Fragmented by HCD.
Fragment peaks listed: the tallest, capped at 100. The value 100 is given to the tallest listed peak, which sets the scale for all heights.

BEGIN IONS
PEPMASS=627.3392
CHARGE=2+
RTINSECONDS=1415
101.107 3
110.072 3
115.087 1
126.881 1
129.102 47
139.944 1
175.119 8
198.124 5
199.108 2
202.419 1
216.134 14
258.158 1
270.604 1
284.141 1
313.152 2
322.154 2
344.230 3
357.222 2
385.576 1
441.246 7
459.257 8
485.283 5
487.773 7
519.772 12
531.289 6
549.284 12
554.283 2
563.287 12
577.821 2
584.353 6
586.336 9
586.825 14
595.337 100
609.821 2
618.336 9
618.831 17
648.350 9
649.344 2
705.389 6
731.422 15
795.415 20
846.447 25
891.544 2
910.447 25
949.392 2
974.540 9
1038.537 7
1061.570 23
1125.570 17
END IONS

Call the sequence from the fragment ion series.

The precursor ion (m/z 627.3392, charge 2+) has a neutral mass of 1252.664 Da.

y ladder as read from the C-terminus, with water plus a proton (19.018) as the base:
y1 175.119: +156.101 = R
y2 322.154: +147.035 = M(+15.99)
y4 549.284: +227.130 = a gap (could be A + R, or L/I + N, or Q + V, in either order)
y5 648.350: +99.066 = V
y6 795.415: +147.065 = F
y7 910.447: +115.032 = D
y8 1038.537: +128.090 = K
y9 1125.570: +87.033 = S
Delta (MH+ - last y): 128.10 = K

b ladder (N-terminus first), start = proton (1.007):
b2 216.134: +215.127 = a gap (could be K + S, in either order)
b3 344.230: +128.096 = K
b4 459.257: +115.027 = D
b6 705.389: +246.132 = a gap (could be F + V, in either order)

The steps fix KSKDFV[227.130]M(ox)R, where a mass stands for residues that they leave open.

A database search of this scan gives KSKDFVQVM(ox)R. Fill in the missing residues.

QV weighs 227.127, for the gap of 227.130.
The whole peptide comes to 1252.660 Da, against 1252.664 measured.

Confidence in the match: firm, 99%
Peak labels: [(101.11, "a1"), (175.12, "y1"), (198.12, "b2-H2O"), (199.11, "b2-NH3"), (216.13, "b2"), (322.15, "y2"), (344.23, "b3"), (357.22, "y3-CH4SO"), (441.25, "b4-H2O"), (459.26, "b4"), (485.28, "y4-CH4SO"), (487.77, "y8-CH4SO^2+"), (519.77, "y8^2+"), (531.29, "y9-CH4SO^2+"), (549.28, "y4"), (554.28, "y9-H2O^2+"), (563.29, "y9^2+"), (584.35, "y5-CH4SO"), (595.34, "p-CH4SO^2+"), (618.34, "p-H2O^2+"), (618.83, "p-NH3^2+"), (648.35, "y5"), (705.39, "b6"), (731.42, "y6-CH4SO"), (795.42, "y6"), (846.45, "y7-CH4SO"), (910.45, "y7"), (974.54, "y8-CH4SO"), (1038.54, "y8"), (1061.57, "y9-CH4SO"), (1125.57, "y9")]